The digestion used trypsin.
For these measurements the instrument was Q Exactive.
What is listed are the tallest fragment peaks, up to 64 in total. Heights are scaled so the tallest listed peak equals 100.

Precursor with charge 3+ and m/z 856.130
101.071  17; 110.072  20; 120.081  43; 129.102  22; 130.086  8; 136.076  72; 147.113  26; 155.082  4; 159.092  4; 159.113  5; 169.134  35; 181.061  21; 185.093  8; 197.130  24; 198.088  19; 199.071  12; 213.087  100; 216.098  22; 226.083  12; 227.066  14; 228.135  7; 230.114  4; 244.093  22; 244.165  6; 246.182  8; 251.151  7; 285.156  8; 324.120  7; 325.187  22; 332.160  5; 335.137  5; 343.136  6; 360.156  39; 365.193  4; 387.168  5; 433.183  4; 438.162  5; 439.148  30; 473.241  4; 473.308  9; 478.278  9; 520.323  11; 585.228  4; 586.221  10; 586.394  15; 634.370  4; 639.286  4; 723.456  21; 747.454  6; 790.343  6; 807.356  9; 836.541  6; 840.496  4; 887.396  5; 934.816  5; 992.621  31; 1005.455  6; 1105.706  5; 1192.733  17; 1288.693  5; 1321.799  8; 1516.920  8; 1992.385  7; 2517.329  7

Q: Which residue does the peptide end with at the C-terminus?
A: K, lysine.

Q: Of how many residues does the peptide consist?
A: It has 23 residues.

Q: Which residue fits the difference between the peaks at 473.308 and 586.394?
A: Observed difference: 113.086. Matching residue: leucine or isoleucine (L/I). Residue mass: 113.084.

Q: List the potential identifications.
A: QDPDFLGNYPVQSLGVLHLNIVK
P(correct): 99%
Also possible: none close

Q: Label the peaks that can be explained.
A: {"int(DP)": 213.087, "immonium Y": 136.076, "immonium F": 120.081, "int(PDF)": 360.156, "int(PV-28)": 169.134, "y9": 992.621, "b4-17": 439.148, "y1": 147.113, "int(PV)": 197.130, "int(PVQ)": 325.187, "b2": 244.093, "y1-18": 129.102, "a2": 216.098, "y6": 723.456, "immonium H": 110.072, "a1": 101.071, "y11": 1192.733, "y5": 586.394, "b2-17": 227.066, "b2-18": 226.083, "b5-17": 586.221, "int(LHLN)": 478.278, "y4": 473.308, "y14": 1516.920, "int(DP-28)": 185.093, "y2": 246.182, "y1-17": 130.086, "int(LGN)": 285.156, "int(LH)": 251.151, "int(VQ)": 228.135, "b3-17": 324.120, "y7": 836.541, "y10": 1105.706, "int(GNY)": 335.137, "b4-18": 438.162, "b8": 887.396, "b5-18": 585.228, "y15^2": 840.496, "int(HLN)": 365.193, "int(PDFL)": 473.241}

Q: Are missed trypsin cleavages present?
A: The peptide contains none.